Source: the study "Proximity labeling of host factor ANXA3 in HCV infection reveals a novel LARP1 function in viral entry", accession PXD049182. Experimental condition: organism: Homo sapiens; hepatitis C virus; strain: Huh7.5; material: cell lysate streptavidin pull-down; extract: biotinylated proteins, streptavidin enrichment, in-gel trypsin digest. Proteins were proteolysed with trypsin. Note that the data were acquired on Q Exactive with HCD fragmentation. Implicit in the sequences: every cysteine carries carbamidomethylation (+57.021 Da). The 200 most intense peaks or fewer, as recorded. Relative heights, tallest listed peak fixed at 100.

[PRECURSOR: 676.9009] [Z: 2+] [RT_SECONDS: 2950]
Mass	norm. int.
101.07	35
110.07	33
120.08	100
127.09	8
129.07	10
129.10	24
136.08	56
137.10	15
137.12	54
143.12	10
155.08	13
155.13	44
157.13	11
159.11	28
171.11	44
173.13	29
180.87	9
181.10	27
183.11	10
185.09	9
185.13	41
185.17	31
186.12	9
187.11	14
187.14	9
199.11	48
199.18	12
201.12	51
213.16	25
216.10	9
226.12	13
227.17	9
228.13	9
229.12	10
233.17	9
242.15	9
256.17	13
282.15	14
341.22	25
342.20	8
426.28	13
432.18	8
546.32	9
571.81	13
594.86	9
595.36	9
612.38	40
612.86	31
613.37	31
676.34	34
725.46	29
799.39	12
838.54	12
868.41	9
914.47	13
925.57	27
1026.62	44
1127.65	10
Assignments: {"155.13": "y1", "256.17": "y2", "426.28": "y4", "612.38": "y6", "725.46": "y7", "838.54": "y8", "925.57": "y9", "1026.62": "y10", "1127.65": "y11", "612.86": "y12^2", "129.07": "b2", "226.12": "b3", "137.12": "y1-H2O", "595.36": "y6-NH3", "101.07": "a2", "613.37": "y12^2 isotope"}
Suggested sequence: GAPTTSLISVAVTK(+8.01) (near certain)
PTMs: a heavy SILAC label on K14; Monoisotopic mass: 1351.7802 Da; Mass error: +5.2 ppm; Intensity explained: 32%; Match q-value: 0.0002; Source protein: Alpha-aminoadipic semialdehyde dehydrogenase (ALDH7A1, P49419); Observed mass: 1351.787 Da; Order taken from the database: G1-A2, S9-V10, A11-V12